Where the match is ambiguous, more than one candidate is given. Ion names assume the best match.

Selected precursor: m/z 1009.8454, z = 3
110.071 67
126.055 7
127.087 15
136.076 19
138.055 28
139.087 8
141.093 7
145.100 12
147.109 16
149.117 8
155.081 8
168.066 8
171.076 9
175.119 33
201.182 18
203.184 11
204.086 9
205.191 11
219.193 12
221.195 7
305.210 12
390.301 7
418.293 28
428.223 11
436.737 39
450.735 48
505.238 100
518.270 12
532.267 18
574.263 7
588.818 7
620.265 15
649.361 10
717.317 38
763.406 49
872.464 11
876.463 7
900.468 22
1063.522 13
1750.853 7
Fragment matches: y5 = 505.238 | immonium H = 110.071 | b4 = 763.406 | b5 2+ = 450.735 | y7 = 717.317 | y1 = 175.119 | b1 = 418.293 | b5 = 900.468 | immonium Y = 136.076 | b6 2+ = 532.267 | y6 = 620.265 | b6 = 1063.522 | tag ion = 305.210 | a5 = 872.464 | b3 = 649.361 | y13 = 1750.853 | b7 2+ = 588.818 | a1 = 390.301
Interpretation: (itraq8)-IC(cam)ANHYITPMMELK(itraq8)PN(deam)AGSDR
Est. probability: 0.98
Modified residues: an iTRAQ 8-plex tag on the N-terminus, carbamidomethylation on C2, an iTRAQ 8-plex tag on K14 and deamidation on N16 | Mass error: -3.1 ppm | Bonds covered: 11 of 20 | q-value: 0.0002 | Order not fixed by the main ion series: C2-A3, P9-K14, A17-D20

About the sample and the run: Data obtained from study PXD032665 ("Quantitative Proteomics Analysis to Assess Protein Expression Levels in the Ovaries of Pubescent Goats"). Taxon: Capra hircus. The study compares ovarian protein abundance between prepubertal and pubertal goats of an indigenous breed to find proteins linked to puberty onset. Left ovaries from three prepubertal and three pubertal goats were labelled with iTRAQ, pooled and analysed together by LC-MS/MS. Sample conditions: strain: Anhui white goat; material: ovary; itraq mix: prepubertal and pubertal ovaries. The digesting enzyme was trypsin. Instrument for these spectra: Q Exactive HF.